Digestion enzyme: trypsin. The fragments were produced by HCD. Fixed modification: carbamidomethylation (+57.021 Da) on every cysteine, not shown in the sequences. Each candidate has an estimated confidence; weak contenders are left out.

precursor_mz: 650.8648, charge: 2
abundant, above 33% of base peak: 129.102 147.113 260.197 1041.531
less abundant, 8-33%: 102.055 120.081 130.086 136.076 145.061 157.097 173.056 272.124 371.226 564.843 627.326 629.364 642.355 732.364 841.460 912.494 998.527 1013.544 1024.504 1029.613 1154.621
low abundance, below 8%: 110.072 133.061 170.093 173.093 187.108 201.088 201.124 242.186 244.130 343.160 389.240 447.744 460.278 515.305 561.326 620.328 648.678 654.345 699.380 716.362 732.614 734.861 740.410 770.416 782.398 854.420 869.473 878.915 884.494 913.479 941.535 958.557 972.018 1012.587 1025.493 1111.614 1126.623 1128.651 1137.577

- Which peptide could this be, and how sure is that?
  (carb)-EVAQRITAELK
Estimated probability: 99%

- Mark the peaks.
  y1 147.113 | y2 260.197 | y3 389.240 | y4 460.278 | y5 561.326 | y8 958.557 | y9 1029.613 | y9 2+ 515.305 | y10 2+ 564.843 | b1 173.056 | b2 272.124 | b3 343.160 | b5 627.326 | b6 740.410 | b7 841.460 | b8 912.494 | b9 1041.531 | b10 1154.621 | y1-H2O 129.102 | y1-NH3 130.086 | y2-H2O 242.186 | y3-H2O 371.226 | y8-NH3 941.535 | y9-NH3 1012.587 | b8-H2O 2+ 447.744 | b9-NH3 1024.504 | b10-NH3 1137.577 | a1 145.061 | a2 244.130 | a8 884.494 | a9 1013.544 | a10 1126.623 | prec-NH3 2+ 642.355 | internal-TA 173.093 | internal-AE 201.088 | imm(E) 102.055

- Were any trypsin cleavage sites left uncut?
  1, namely after R5.

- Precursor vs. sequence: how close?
  Theoretical m/z = 650.8646, thus error = +0.3 ppm.

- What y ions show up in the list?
  y1, y2, y3, y4, y5, y8, y9 and y10.

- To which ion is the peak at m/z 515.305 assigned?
  The identity of the m/z 515.305 peak is y9 2+: the last 9 residues (AQRITAELK), charge 2+.